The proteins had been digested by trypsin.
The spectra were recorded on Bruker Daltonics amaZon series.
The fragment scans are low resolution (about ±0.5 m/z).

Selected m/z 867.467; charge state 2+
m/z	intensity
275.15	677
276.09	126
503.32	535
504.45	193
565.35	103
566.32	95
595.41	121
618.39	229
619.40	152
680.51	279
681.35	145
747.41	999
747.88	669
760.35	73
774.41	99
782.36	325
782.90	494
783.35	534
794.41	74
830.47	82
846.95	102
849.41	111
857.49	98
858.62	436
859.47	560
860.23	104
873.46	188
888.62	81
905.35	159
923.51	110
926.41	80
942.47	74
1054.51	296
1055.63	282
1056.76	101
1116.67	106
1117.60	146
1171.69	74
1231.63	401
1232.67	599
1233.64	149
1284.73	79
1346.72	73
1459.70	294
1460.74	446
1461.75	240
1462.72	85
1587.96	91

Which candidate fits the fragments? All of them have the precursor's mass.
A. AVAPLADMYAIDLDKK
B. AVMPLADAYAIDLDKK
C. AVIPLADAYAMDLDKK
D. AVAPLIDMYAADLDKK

D (AVAPLIDMYAADLDKK).

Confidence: near certain, 99%
Labelled peaks: 275.15: y(2) | 503.32: y(4) | 504.45: y(4) iso1 | 565.35: b(6) | 618.39: y(5) | 680.51: b(7) | 681.35: b(7) iso1 | 760.35: y(7) | 782.90: y(14)^2 | 858.62: p-H2O^2 | 923.51: y(8) | 1054.51: y(9) | 1116.67: b(11) | 1231.63: b(12) | 1459.70: b(14)